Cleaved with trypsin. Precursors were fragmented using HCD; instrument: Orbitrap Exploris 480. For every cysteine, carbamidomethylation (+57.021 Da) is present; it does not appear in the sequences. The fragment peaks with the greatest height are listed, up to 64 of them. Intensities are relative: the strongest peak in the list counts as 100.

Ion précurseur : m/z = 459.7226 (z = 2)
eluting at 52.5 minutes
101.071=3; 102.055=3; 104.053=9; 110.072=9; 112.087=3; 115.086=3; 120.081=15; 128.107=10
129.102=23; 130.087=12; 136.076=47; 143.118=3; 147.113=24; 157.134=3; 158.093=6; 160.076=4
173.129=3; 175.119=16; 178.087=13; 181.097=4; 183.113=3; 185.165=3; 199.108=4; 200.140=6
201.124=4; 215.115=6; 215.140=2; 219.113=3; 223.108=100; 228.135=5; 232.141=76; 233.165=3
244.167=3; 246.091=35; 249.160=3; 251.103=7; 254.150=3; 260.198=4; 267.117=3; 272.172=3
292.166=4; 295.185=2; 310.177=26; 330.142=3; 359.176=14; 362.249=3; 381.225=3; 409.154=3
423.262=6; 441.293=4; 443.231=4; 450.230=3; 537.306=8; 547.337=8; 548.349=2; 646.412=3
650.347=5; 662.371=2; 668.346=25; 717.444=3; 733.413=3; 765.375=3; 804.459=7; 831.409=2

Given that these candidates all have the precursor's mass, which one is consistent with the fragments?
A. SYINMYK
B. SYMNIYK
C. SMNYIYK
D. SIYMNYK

Answer: B (SYMNIYK). The b and y ion matches total 5 for A, 7 for B, 4 for C and 4 for D.

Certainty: 99%
Identified fragments:
ion	m/z
a2	223.108
Imm-Y	136.076
internal MN	246.091
y2	310.177
y5	668.346
y1	147.113
y1-H2O	129.102
internal MNI	359.176
y1-NH3	130.087
Imm-M	104.053
y4	537.306
b2	251.103
internal NI-CO	200.140
y3	423.262
internal NI	228.135
y2-H2O	292.166
internal YMN	409.154
y6	831.409